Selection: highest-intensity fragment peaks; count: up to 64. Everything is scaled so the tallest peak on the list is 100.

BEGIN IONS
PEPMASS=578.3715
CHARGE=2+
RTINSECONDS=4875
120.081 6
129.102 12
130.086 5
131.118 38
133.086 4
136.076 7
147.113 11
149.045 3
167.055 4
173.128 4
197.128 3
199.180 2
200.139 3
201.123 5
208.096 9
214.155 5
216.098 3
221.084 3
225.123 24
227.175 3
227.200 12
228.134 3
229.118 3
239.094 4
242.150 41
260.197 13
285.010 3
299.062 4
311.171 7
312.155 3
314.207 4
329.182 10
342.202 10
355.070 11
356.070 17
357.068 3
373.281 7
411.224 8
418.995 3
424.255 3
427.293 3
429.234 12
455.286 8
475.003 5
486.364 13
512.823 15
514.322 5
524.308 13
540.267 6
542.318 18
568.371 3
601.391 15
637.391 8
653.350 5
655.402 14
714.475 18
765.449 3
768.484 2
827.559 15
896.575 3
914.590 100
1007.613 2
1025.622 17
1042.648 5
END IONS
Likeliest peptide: LQSLLDLILK, probability 0.99
Calculated monoisotopic mass: 1154.7275 Da; Bonds covered: 9 of 9; Source protein: Eukaryotic translation initiation factor 3 subunit F-1 (eIF3f1, Q9VN50); Residues: 199-208; Residues the ladder does not order: none
Ion assignments: 147.113 = y1, 260.197 = y2, 373.281 = y3, 486.364 = y4, 601.391 = y5, 714.475 = y6, 827.559 = y7, 914.590 = y8, 1042.648 = y9, 242.150 = b2, 329.182 = b3, 129.102 = y1-H2O, 130.086 = y1-NH3, 896.575 = y8-H2O, 1025.622 = y9-NH3, 512.823 = y9-H2O^2, 225.123 = b2-NH3, 311.171 = b3-H2O, 312.155 = b3-NH3, 424.255 = b4-H2O, 653.350 = b6-NH3, 765.449 = b7-H2O, 214.155 = a2, 173.128 = int(SL-CO), 199.180 = int(LL-CO), 201.123 = int(SL), 216.098 = int(QS), 227.175 = int(LL), 229.118 = int(LD), 314.207 = int(SLL), 342.202 = int(LLD), 429.234 = int(SLLD), 455.286 = int(LLDL)

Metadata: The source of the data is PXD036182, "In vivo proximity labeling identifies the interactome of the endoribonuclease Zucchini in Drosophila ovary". Sample from Drosophila melanogaster. Conditions of this sample: material: ovary; genotype: transgenic Zucchini-TurboID; treatment: bait: Zucchini-TurboID; extract: streptavidin-enriched biotinylated peptides. Digestion of the proteins employed trypsin. Instrument = Orbitrap Eclipse; fragmentation = HCD.